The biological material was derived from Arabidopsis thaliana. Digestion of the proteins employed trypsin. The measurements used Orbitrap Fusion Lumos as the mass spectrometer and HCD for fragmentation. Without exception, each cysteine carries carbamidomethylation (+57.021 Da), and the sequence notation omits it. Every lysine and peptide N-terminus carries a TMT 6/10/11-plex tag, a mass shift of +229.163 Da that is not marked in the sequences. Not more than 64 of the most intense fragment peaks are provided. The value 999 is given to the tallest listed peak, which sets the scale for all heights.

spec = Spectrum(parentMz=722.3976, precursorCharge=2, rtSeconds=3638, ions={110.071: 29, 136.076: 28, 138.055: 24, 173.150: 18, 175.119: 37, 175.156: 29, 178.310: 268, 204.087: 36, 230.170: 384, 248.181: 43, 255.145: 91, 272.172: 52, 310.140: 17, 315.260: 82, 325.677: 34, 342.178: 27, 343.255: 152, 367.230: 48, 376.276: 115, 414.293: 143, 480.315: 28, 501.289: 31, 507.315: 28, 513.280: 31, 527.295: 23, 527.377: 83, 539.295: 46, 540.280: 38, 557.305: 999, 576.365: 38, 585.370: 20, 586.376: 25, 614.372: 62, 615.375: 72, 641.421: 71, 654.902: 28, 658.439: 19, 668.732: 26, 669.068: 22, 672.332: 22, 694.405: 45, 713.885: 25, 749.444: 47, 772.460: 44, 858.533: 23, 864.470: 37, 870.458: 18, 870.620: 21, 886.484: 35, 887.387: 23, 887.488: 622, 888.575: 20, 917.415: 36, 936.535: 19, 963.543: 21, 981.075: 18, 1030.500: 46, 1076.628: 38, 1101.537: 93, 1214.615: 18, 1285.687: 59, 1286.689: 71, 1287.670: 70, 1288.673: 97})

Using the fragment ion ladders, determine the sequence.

The precursor ion at m/z 722.3976 carries charge 2+, so its neutral mass is 1442.781 Da.

y series read C-terminus first; origin at water plus a proton (19.018):
y1 175.119: +156.101 = R
y2 272.172: +97.053 = P
y? 557.305: +285.133 = a gap that fits E + R, or V + W (order open)
y? 672.332: +115.027 = D
y? 917.415: +245.083 = a gap that fits M + N (order open)
y? 1030.500: +113.085 = L/I
y? 1101.537: +71.037 = A
From the end of the y ladder to the whole peptide (MH+): 342.25 = L/I with the terminal +229.16

The b-ion series, read from the N-terminus, with a start of 1.007 (one proton):
b1 343.255: +342.248 = L/I with the terminal +229.16
b2 414.293: +71.038 = A
b3 527.377: +113.084 = L/I
b4 641.421: +114.044 = N
b5 772.460: +131.039 = M
b6 887.488: +115.028 = D

Putting the steps together: LALNMD<285.133>PR. This is not a full sequence. I and L are not distinguished.

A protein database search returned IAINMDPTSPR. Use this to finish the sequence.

285.133 = PTS (calculated 285.132)
Calculated mass 1442.775 Da; observed 1442.781 Da.

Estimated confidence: confident, 99%
Marked peaks:
* 557.305 = y5
* 887.488 = b6
* 230.170 = intact tag
* 343.255 = b1
* 414.293 = b2
* 1101.537 = y10
* 255.145 = y2-NH3
* 527.377 = b3
* 315.260 = a1
* 641.421 = b4
* 272.172 = y2
* 539.295 = y5-H2O
* 1030.500 = y9
* 772.460 = b5
* 540.280 = y5-NH3
* 175.119 = y1
* 917.415 = y8
* 342.178 = y3-NH3
* 713.885 = precursor-NH3^2
* 672.332 = y6
* 870.458 = b6-NH3